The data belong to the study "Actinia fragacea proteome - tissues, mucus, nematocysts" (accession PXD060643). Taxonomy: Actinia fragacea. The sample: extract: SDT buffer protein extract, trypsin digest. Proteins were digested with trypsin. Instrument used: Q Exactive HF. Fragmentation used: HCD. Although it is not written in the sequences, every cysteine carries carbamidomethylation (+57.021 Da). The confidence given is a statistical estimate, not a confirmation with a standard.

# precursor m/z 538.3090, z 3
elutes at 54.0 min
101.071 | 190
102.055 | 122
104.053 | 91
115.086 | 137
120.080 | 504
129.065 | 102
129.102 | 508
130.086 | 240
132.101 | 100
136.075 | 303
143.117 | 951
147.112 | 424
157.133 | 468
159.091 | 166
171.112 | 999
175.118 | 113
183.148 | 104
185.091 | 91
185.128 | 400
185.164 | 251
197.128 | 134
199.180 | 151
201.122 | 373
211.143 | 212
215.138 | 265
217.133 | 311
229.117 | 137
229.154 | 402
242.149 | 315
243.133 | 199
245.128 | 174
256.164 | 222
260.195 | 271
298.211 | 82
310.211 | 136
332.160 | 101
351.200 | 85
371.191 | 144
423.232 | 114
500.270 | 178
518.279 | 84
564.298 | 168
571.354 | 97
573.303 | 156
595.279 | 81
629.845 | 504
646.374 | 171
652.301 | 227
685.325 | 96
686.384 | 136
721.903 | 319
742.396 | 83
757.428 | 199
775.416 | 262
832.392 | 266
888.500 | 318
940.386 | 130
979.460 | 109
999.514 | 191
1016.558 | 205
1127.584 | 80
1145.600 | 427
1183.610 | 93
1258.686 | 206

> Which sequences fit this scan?
VAAIIEQLEKEEIK
Confidence: very high, 99%

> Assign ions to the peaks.
101.071  imm. Q
102.055  imm. E
129.102  y1-H2O
130.086  y1-NH3
143.117  a2
147.112  y1
157.133  int AI-CO
171.112  b2
185.128  int AI
215.138  int IE-CO
242.149  b3
243.133  int IE
256.164  int AAI
260.195  y2
298.211  int AII
371.191  int IEQ
500.270  y4-H2O
518.279  y4
564.298  y9-H2O^2+
573.303  y9^2+
629.845  y10^2+
646.374  y5
686.384  y11^2+
721.903  y12^2+
757.428  y13^2+
775.416  y6
888.500  y7
1016.558  y8
1127.584  y9-H2O
1145.600  y9
1258.686  y10

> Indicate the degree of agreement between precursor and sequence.
By calculation the m/z is 538.3101, which means an error of -2.0 ppm.